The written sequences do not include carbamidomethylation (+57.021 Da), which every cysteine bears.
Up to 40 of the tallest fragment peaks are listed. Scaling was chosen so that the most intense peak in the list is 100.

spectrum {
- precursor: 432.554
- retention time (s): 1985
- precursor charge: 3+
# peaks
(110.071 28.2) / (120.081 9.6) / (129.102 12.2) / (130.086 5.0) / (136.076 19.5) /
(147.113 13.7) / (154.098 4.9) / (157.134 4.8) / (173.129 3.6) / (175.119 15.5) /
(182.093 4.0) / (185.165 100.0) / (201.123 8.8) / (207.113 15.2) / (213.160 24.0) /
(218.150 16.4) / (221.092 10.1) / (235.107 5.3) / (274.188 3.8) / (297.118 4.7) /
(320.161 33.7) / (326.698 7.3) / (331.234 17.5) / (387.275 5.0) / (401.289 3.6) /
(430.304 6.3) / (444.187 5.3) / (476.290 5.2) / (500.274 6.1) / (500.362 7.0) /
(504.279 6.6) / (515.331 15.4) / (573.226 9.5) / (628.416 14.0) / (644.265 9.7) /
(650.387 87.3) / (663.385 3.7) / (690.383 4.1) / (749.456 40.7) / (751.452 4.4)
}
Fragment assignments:
- y1, 175.119
- y3, 401.289
- y4, 515.331
- y5^2, 326.698
- y8^2, 500.274
- b3, 297.118
- b4, 444.187
- b5, 573.226
- b6, 644.265
- b2-H2O, 182.093
- H immonium, 110.071
- F immonium, 120.081
Plausible peptides:
1. QAD[Dehydrated]FEAHNILR	moderate, 75%
2. QADFE[Dehydrated]AHNILR	very weak, 10%
These differ only in where the modification sits.
Precursor neutral mass: 1294.640 Da

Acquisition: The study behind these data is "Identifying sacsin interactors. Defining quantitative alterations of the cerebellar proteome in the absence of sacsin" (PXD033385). Organisms in this study: Homo sapiens and Mus musculus. Sample details: strain: C57BL/6; material: cerebellum; genotype: wild type; extract: whole tissue lysate (8 M urea); method: Orbitrap Exploris 480. enzyme=trypsin. Peptide fragmentation: HCD.